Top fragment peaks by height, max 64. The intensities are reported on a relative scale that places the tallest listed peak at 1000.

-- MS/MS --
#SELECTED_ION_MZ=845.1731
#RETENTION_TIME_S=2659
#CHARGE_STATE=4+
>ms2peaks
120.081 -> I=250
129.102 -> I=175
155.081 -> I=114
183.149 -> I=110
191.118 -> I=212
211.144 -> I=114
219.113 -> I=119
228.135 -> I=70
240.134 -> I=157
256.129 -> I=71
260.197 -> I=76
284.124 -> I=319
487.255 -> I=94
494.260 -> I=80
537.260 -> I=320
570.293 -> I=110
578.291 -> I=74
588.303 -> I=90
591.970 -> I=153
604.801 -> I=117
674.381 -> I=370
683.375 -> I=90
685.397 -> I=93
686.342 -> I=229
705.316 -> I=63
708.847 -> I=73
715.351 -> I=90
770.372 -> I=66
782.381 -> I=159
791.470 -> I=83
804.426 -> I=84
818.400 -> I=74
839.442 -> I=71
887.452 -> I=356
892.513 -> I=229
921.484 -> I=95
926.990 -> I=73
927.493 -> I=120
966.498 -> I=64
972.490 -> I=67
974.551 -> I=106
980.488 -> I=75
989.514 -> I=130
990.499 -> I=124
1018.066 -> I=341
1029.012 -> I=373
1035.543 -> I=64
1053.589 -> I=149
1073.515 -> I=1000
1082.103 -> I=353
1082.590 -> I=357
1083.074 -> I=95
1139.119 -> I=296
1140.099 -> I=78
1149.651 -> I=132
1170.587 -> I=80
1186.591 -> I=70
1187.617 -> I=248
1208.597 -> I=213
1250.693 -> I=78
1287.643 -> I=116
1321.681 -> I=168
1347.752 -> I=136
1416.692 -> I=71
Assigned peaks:
120.081	imm F
155.081	int(PG)
183.149	int(LP-CO)
191.118	a2
211.144	int(LP)
219.113	b2
284.124	int(PGE)
487.255	int(EPLF)
494.260	int(PGEPL)
537.260	y9^2
578.291	y5
588.303	int(PLFET)
591.970	y15^3
604.801	b11^2
686.342	y18^3
708.847	y12^2
715.351	y6
782.381	y13^2
887.452	y15^2
921.484	b8
972.490	b18-H2O^2
980.488	y17^2
1029.012	y18^2
1073.515	y9
1186.591	y10
1208.597	b11
1287.643	y11
1321.681	b12
1416.692	y12
Sequence: AFGEFQKLTADLPGEPLFETIPNFHNTTSR
Certainty: fairly confident
Could also be: none close
Explained intensity: 52%; Bond coverage: 13 of 29
Probably co-isolated: GSLNGASFRVPTPTGSLTDFVAVLK, 3+, precursor 845.46. Ions: y2 260.197, y7 791.470, y8 892.513, b10 989.514, y11 1149.651, b12 1187.617, y12 1250.693, y13 1347.752

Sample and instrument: The sample was prepared from Akkermansia muciniphila ATCC BAA-835. Protease used: trypsin. The measurements used Orbitrap Exploris 480 as the mass spectrometer and HCD for fragmentation.